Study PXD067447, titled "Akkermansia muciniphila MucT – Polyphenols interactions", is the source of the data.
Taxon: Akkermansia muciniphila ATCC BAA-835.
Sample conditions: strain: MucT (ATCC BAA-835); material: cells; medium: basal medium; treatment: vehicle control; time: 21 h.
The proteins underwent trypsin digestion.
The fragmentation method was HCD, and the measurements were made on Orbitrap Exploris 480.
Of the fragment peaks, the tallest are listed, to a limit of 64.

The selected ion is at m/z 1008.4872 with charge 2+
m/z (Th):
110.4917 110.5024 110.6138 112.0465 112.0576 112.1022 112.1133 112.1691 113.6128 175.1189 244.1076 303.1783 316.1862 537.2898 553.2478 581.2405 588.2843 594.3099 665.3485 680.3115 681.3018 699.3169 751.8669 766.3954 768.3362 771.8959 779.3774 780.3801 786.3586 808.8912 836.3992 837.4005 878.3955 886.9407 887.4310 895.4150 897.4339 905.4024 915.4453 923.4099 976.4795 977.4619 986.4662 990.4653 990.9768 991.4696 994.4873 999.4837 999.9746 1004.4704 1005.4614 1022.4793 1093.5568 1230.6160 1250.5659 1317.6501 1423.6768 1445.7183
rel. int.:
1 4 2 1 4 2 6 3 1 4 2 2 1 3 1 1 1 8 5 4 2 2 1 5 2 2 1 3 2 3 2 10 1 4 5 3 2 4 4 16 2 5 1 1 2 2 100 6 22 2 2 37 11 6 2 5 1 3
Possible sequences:
1. WGVGGGGQSHVPMTAGPHQR | confident, 99%
Chemical formula: C86H130N30O25S; Mass error: +2.7 ppm; Intensity explained: 85%; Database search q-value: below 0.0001
Fragment matches:
  175.1189 y1
  244.1076 b2
  303.1783 y2
  537.2898 y4
  553.2478 b7-H2O
  594.3099 y5
  665.3485 y6
  699.3169 b8
  751.8669 y14++
  766.3954 y7
  768.3362 b9-H2O
  780.3801 y15++
  786.3586 b9
  808.8912 y16++
  837.4005 y17++
  886.9407 y18++
  895.4150 a10
  897.4339 y8
  905.4024 b10-H2O
  915.4453 y19++
  923.4099 b10
  976.4795 y9-H2O
  977.4619 y9-NH3
  994.4873 y9
  999.4837 precursor-H2O++
  999.9746 precursor-NH3++
  1004.4704 b11-H2O
  1005.4614 b11-NH3
  1022.4793 b11
  1093.5568 y10
  1230.6160 y11
  1250.5659 b13
  1317.6501 y12
  1445.7183 y13